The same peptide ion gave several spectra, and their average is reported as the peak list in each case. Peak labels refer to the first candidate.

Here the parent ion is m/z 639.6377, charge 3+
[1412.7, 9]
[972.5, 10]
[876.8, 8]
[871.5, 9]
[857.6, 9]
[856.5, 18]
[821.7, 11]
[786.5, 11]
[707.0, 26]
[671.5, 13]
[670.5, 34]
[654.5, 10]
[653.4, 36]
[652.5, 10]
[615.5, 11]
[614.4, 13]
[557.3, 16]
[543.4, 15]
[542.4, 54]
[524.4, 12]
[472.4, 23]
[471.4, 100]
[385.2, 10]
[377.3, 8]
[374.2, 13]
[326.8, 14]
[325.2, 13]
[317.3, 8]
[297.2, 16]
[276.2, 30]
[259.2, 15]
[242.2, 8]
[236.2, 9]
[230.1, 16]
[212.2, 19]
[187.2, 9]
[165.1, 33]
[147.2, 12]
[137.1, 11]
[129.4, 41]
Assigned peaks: [(147.2, "y1 +K"), (317.3, "y3 +GL"), (374.2, "y4 +G"), (471.4, "y5 +P"), (236.2, "y5^2+"), (542.4, "y6 +A"), (670.5, "y7 +Q"), (856.5, "y9 +GE"), (1412.7, "y15"), (707.0, "y15^2+"), (821.7, "y17^2+ +TK"), (276.2, "b2 +FQ"), (377.3, "b3 +T"), (242.2, "y2-H2O"), (524.4, "y6-H2O"), (652.5, "y7-H2O"), (653.4, "y7-NH3"), (259.2, "b2-NH3"), (871.5, "b8-H2O"), (472.4, "y5 isotope"), (543.4, "y6 isotope"), (654.5, "y7-NH3 isotope"), (671.5, "y7 isotope"), (857.6, "y9 isotope")]
Best hit: FQTKPDGDGDGEQAPGGLK
Probability: 0.99
PTMs: none
Calculated monoisotopic mass: 1915.8912 Da

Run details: The sample is from Zea mays. Frag. method: HCD. Fragments were measured at unit resolution, so match them within 0.5 m/z.